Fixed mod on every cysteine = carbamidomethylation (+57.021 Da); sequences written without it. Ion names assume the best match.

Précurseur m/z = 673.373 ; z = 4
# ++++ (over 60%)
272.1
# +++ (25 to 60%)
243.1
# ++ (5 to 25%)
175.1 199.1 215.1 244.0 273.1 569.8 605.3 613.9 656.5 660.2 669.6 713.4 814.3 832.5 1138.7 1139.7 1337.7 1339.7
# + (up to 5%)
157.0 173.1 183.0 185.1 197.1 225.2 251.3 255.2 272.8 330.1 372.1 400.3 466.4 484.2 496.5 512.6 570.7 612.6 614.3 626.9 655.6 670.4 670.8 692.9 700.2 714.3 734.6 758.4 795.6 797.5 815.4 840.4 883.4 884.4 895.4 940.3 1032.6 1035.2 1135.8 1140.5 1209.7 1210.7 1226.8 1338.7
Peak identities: 175.1 is y1, 215.1 is a2, 225.2 is b2-18, 243.1 is b2, 272.1 is y2, 656.5 is y6, 713.4 is y7, 714.3 is y7 iso1, 814.3 is y8, 815.4 is y8 iso1, 883.4 is b8
Ranked matches:
1) ELIPTEEALRLLDAQLATGGIVDPR (90%)
Calculated mass: 2689.4650 Da
Explained intensity: 47%
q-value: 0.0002
Order not shown by the fragments: E1-L2, I3-A8, L9-A17, G20-D23

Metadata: The sample material stems from Homo sapiens. Conditions of this sample: strain: U2OS; material: cell lysate immunoprecipitate; treatment: neocarzinostatin; time: 2 h; antibody: S2P-RNAPII; extract: immunoprecipitation, on-bead digestion. Digest: trypsin. The fragmentation method was HCD, and the measurements were made on Orbitrap Fusion Lumos. The fragment scans are low resolution (about ±0.5 m/z).